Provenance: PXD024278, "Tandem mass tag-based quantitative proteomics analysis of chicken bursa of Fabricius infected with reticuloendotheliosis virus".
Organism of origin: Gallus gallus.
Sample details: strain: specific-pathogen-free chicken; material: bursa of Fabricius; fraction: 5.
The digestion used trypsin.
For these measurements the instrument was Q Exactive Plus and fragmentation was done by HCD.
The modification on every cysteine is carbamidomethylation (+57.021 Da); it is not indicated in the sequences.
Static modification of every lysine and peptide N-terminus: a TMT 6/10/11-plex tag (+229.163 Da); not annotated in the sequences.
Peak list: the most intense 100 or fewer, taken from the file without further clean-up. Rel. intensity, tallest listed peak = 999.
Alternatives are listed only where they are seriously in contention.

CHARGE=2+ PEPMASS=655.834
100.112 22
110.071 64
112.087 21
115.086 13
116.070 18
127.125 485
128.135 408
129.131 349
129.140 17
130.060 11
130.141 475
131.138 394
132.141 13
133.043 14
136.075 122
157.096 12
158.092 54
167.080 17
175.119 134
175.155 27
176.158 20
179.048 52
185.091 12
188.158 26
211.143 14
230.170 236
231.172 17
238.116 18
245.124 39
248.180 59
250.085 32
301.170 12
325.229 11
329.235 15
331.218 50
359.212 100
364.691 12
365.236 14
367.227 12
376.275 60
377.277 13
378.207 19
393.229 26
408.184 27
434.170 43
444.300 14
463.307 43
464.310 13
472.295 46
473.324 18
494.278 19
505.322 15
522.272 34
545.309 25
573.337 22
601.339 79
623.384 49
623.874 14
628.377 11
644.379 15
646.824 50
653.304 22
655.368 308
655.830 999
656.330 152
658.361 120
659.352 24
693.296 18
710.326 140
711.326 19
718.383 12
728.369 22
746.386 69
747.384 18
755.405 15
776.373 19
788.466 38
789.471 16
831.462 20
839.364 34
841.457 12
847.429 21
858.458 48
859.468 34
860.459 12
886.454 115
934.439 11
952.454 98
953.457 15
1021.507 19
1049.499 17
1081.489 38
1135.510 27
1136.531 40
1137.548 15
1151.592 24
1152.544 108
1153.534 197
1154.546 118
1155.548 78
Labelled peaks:
mz,ion
112.09,imm. R-NH3
127.13,tag reporter
128.14,tag reporter
129.13,tag reporter
129.14,tag reporter
130.14,tag reporter
131.14,tag reporter
132.14,tag reporter M+1
136.08,imm. Y
158.09,y1-NH3
175.12,y1
230.17,cleaved tag
231.17,cleaved tag M+1
245.12,y2-NH3
331.22,a1
359.21,b1
408.18,y3-NH3
444.30,a2
472.30,b2
573.34,a3
601.34,b3
646.82,parent-H2O²⁺
653.30,y5
655.83,parent²⁺
656.33,parent²⁺ M+1
658.36,b4
693.30,y6-NH3
710.33,y6
711.33,y6 M+1
755.41,b5
839.36,y7
858.46,a6
859.47,a6 M+1
886.45,b6
934.44,y8-H2O
952.45,y8
953.46,y8 M+1
1049.50,b7
1136.53,b8
Matches: {"ELEGPMYSR": "99%"}
Elemental formula: C54[13C]4H92N13[15N]O18S | Calculated monoisotopic mass: 1309.6539 Da | Explained intensity: 70% | Residues whose order the peaks leave open: none